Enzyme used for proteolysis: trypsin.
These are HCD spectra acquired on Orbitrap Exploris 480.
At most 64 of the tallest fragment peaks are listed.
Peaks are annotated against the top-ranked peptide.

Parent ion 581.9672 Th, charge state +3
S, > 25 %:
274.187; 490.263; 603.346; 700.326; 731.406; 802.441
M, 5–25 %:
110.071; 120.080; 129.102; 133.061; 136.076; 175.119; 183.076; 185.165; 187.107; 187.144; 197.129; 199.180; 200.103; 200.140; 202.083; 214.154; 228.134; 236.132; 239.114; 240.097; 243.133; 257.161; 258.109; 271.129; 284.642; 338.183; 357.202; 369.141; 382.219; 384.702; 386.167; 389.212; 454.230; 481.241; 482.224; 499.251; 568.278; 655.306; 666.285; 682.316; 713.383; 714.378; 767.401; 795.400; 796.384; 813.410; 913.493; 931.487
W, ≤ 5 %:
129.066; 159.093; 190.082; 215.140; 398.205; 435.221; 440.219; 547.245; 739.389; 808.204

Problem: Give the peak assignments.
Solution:
ion	m/z
y(1) +R	175.12
y(2) +V	274.19
y(3) +D	389.21
y(4) +T	490.26
y(5) +I	603.35
y(6) +Q	731.41
y(7) +A	802.44
y(8) +E	931.49
b(2) +QE	258.11
b(3) +Q	386.17
b(4) +I	499.25
b(6) +SN	700.33
b(7) +L	813.41
y(2)-NH3	257.16
y(6)-NH3	714.38
y(6)-H2O++	357.20
b(2)-H2O	240.10
b(3)-NH3	369.14
b(4)-H2O	481.24
b(4)-NH3	482.22
b(5)-H2O	568.28
b(6)-H2O	682.32
b(7)-H2O	795.40
b(7)-NH3	796.38
int. IT-CO	187.14
int. IT-H2O	197.13
int. AQ	200.10
int. NL-CO	200.14
int. SN	202.08
int. IT	215.14
int. NL	228.13
int. LE	243.13

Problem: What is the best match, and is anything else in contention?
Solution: QEQISNLEAQITDVR
Reliability: almost certain

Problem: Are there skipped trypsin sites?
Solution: None.

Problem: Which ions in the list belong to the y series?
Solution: y1, y2, y3, y4, y5, y6, y7 and y8.